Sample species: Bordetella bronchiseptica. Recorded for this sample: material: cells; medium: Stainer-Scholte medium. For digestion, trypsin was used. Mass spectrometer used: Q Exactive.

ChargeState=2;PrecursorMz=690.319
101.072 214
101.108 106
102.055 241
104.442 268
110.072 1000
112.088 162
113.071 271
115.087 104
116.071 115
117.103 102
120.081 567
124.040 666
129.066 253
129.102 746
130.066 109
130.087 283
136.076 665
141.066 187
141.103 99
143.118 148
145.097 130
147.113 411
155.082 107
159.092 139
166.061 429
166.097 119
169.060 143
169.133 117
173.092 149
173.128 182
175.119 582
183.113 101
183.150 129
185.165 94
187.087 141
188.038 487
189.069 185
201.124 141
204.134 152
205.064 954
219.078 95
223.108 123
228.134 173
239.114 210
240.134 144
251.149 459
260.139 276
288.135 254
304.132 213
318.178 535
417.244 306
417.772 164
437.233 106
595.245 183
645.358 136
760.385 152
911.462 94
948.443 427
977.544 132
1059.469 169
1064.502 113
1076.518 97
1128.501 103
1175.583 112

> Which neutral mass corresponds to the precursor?
Take the m/z, subtract 1.00728, multiply what remains by 2, and you get 1378.623 Da.

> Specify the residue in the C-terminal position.
K, lysine.

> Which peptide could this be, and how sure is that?
GM(ox)VQGMDDIVGGGK (confident, 99%)

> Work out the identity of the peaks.
Q immonium (101.072), K immonium (101.108), y1-H2O (129.102), y1-NH3 (130.087), b2-CH4SO (141.066), y1 (147.113), y2 (204.134), b2 (205.064), b3-CH4SO (240.134), b3 (304.132), y4 (318.178), y5 (417.244), y7 (645.358), y8 (760.385), y10 (948.443), y11-NH3 (1059.469), y11 (1076.518), y12 (1175.583)

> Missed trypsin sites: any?
It has none.

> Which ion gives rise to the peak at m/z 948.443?
The ion observed at m/z 948.443 is y10. It represents the last 10 residues (GMDDIVGGGK), charge 1+.

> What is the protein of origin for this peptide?
Elongation factor G 1 (fusA1, Q7WRC7), residues 635 to 648.